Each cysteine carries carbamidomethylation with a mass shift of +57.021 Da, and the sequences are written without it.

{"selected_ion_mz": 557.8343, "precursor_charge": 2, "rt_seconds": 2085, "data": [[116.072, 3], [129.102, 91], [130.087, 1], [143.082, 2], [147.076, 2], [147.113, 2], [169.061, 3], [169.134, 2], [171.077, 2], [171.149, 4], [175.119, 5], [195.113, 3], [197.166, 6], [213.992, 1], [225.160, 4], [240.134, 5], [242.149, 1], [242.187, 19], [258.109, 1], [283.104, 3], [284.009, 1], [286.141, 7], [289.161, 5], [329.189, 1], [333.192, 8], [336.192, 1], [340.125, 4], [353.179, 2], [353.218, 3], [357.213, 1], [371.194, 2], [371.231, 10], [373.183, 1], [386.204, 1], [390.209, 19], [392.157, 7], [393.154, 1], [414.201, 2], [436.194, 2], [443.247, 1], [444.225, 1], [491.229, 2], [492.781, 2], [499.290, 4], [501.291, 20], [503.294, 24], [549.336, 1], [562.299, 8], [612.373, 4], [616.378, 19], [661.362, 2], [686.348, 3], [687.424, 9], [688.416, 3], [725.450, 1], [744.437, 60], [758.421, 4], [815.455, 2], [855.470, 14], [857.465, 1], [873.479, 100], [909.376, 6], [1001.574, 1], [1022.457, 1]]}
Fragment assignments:
  175.119 y1 +R
  333.192 y3 +TG
  390.209 y4 +G
  503.294 y5 +L
  616.378 y6 +I
  744.437 y8 +GA
  873.479 y9 +E
  1001.574 y10 +K
  501.291 y10(2+)
  242.187 b2 +LK
  371.231 b3 +E
  499.290 b5 +GA
  612.373 b6 +I
  725.450 b7 +L
  373.183 y4-NH3
  855.470 y9-H2O
  492.781 y10-NH3(2+)
  225.160 b2-NH3
  353.218 b3-H2O
  242.149 int(GAI)
  258.109 int(EGA)
  371.194 int(EGAI)
  386.204 int(KEGA)
Rank 1: LKEGAILGTGR - 99%
Order not fixed by the main ion series: G4-A5, T9-G10

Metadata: The sample originates from Homo sapiens. Peptide fragmentation: HCD.